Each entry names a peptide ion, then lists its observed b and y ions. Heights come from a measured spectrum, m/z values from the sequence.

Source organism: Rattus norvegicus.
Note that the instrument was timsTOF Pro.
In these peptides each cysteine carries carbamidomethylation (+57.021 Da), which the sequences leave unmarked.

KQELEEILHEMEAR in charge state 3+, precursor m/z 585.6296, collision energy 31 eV
246.16 / 0.22 "y2"
375.20 / 0.32 "y3"
386.20 / 0.42 "b3"
386.67 / 0.27 "y6++"
443.22 / 0.29 "y7++"
499.29 / 0.22 "b4"
499.76 / 0.51 "y8++"
506.24 / 0.71 "y4"
560.80 / 0.43 "b9++"
564.28 / 0.19 "y9++"
625.32 / 0.40 "b10++"
628.33 / 0.27 "b5"
628.80 / 0.47 "y10++"
635.28 / 0.75 "y5"
685.34 / 0.29 "y11++"
749.86 / 1.00 "y12++"
755.37 / 0.42 "b12++"
757.37 / 0.21 "b6"
772.34 / 0.99 "y6"
813.89 / 0.31 "y13++"
870.46 / 0.29 "b7"
885.42 / 0.30 "y7"
983.54 / 0.25 "b8"
998.51 / 0.26 "y8"
1127.55 / 0.27 "y9"
1249.64 / 0.04 "b10"
1256.59 / 0.16 "y10"
1369.68 / 0.23 "y11"

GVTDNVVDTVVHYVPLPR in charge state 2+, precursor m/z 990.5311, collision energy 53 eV
272.17 / 0.48 "y2"
373.17 / 0.90 "b4"
482.31 / 0.80 "y4"
487.21 / 0.70 "b5"
581.38 / 0.72 "y5"
744.44 / 0.67 "y6"
800.38 / 1.00 "b8"
881.50 / 0.84 "y7"
980.57 / 0.29 "y8"
1079.64 / 0.84 "y9"
1180.68 / 0.93 "y10"
1394.78 / 0.51 "y12"
1399.69 / 0.52 "b13"

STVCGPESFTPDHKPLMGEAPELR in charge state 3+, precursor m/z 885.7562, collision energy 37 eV
288.16 / 0.16 "b3"
288.20 / 0.38 "y2"
448.19 / 0.83 "b4"
505.21 / 0.53 "b5"
514.30 / 0.62 "y4"
556.79 / 0.83 "y10++"
585.34 / 0.50 "y5"
620.84 / 0.57 "y11++"
689.37 / 0.48 "y12++"
731.30 / 0.79 "b7"
771.40 / 0.90 "y7"
795.41 / 0.91 "y14++"
845.93 / 0.08 "y15++"
902.44 / 0.53 "y8"
919.47 / 0.91 "y16++"
942.93 / 0.36 "b17++"
962.98 / 0.38 "y17++"
965.40 / 0.26 "b9"
1035.97 / 0.47 "b19++"
1066.45 / 0.35 "b10"
1076.03 / 0.73 "y19++"
1104.54 / 1.00 "y20++"
1112.58 / 0.44 "y10"
1184.53 / 0.58 "b22++"
1184.56 / 0.10 "y21++"
1241.07 / 0.65 "b23++"
1415.59 / 0.08 "b13"

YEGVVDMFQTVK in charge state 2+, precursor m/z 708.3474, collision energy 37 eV
350.13 / 0.79 "b3"
449.20 / 0.95 "b4"
548.27 / 0.67 "b5"
622.36 / 0.82 "y5"
753.40 / 0.60 "y6"
868.42 / 0.84 "y7"
967.49 / 0.62 "y8"
1066.56 / 1.00 "y9"
1123.58 / 0.13 "y10"
1252.62 / 0.48 "y11"

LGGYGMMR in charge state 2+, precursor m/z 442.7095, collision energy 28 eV
228.13 / 0.44 "b3"
306.16 / 0.40 "y2"
437.20 / 0.23 "y3"
494.22 / 0.77 "y4"
657.28 / 0.53 "y5"
714.31 / 0.43 "y6"
771.33 / 1.00 "y7"

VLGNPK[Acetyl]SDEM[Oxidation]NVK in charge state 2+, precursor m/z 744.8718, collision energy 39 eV
213.16 / 0.32 "b2"
360.22 / 0.37 "y3"
384.22 / 1.00 "b4"
481.28 / 0.31 "b5"
507.26 / 0.33 "y4"
636.30 / 0.40 "y5"
651.38 / 0.71 "b6"
738.41 / 0.25 "b7"
751.33 / 0.46 "y6"
838.36 / 0.73 "y7"
853.44 / 0.05 "b8"
982.48 / 0.10 "b9"
1008.47 / 0.70 "y8"
1105.52 / 0.49 "y9"
1129.52 / 0.05 "b10"
1219.56 / 0.18 "y10"
1243.56 / 0.18 "b11"
1276.58 / 0.24 "y11"
1342.63 / 0.10 "b12"

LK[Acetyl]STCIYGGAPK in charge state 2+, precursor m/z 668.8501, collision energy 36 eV
244.17 / 0.48 "y2"
284.20 / 0.73 "b2"
315.20 / 0.49 "y3"
371.23 / 0.85 "b3"
372.22 / 0.69 "y4"
429.25 / 0.44 "y5"
472.28 / 0.27 "b4"
592.31 / 0.45 "y6"
632.31 / 0.27 "b5"
705.39 / 0.19 "y7"
745.39 / 0.33 "b6"
865.42 / 1.00 "y8"
908.45 / 0.17 "b7"
966.47 / 0.72 "y9"
1022.50 / 0.19 "b9"
1053.50 / 0.92 "y10"
1093.53 / 0.38 "b10"
1190.59 / 0.20 "b11"
1223.61 / 0.13 "y11"